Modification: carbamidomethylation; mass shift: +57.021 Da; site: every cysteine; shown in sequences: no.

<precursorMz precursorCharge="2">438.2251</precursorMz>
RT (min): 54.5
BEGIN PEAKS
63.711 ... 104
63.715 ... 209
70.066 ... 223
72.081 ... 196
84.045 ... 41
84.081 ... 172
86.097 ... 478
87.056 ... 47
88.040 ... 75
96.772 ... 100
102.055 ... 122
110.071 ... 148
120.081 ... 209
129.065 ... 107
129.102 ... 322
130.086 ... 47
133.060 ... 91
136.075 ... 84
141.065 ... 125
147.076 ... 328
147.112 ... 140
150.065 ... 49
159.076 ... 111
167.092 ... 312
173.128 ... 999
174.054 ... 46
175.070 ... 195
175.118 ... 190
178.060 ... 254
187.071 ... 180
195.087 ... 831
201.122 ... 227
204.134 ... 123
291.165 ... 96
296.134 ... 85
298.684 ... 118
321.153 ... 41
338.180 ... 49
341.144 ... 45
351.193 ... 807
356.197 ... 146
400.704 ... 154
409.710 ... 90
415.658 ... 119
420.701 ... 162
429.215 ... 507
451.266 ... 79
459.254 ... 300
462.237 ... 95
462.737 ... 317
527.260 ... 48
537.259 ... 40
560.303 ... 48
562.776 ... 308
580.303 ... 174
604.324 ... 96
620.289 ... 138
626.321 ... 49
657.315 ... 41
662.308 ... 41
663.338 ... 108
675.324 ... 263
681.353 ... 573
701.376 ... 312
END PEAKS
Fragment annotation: y6²⁺ (351.193), prec-H2O²⁺ (429.215), immonium L/I (86.097), a2 (147.076), y1-H2O (129.102), y6 (701.376), immonium P (70.066), b2 (175.070), immonium K-NH3 (84.081), y1 (147.112), y5 (604.324), immonium D (88.040), y1-NH3 (130.086), int(PDQ) (341.144), immonium Q-NH3 (84.045)
Possible sequences:
1. SSPDQTLK (strong, 85%)
PTMs: none
Precursor error: -4.5 ppm
Matched intensity: 31%
Bonds covered: 3 of 7
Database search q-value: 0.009
Measured neutral mass: 874.436 Da

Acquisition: Conditions of this sample: organism: Synechococcus; treatment: cyanophage infection. Proteolysis was carried out with trypsin. Acquired on Q Exactive with HCD.